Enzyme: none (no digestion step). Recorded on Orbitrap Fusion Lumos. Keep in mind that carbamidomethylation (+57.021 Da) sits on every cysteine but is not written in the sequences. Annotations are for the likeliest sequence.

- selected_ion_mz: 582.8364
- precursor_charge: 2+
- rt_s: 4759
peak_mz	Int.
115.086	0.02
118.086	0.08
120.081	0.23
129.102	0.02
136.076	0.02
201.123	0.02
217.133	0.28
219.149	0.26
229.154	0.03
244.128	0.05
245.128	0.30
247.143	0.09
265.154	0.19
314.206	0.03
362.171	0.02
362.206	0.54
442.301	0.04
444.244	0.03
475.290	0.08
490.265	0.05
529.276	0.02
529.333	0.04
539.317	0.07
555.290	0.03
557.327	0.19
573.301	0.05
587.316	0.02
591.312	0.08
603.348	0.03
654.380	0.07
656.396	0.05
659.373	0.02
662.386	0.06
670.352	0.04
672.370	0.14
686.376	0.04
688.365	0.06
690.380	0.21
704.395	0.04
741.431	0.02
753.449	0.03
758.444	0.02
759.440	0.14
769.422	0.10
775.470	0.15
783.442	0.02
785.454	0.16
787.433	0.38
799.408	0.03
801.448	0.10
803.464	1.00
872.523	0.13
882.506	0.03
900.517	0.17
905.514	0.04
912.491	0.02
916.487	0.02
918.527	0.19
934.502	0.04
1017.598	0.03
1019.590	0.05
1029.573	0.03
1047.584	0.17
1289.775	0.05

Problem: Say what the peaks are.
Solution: 118.086 -> y1 | 265.154 -> y2 | 362.206 -> y3 | 475.290 -> y4 | 918.527 -> y8 | 1017.598 -> y9 | 247.143 -> b2 | 362.171 -> b3 | 490.265 -> b4 | 591.312 -> b5 | 690.380 -> b6 | 803.464 -> b7 | 900.517 -> b8 | 1047.584 -> b9 | 573.301 -> b5-H2O | 672.370 -> b6-H2O | 785.454 -> b7-H2O | 882.506 -> b8-H2O | 1029.573 -> b9-H2O | 219.149 -> a2 | 662.386 -> a6 | 775.470 -> a7 | 872.523 -> a8 | 1019.590 -> a9 | 201.123 -> int(TV) | 217.133 -> int(PF-CO) | 244.128 -> int(DK) | 245.128 -> int(PF) | 314.206 -> int(TVL) | 442.301 -> int(KTVL) | 444.244 -> int(VDKT) | 120.081 -> imm F

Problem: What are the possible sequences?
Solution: FVDKTVLPFV (prob. 0.99)

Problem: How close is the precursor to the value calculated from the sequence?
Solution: The mass error is -0.7 ppm, as the calculated m/z is 582.8368.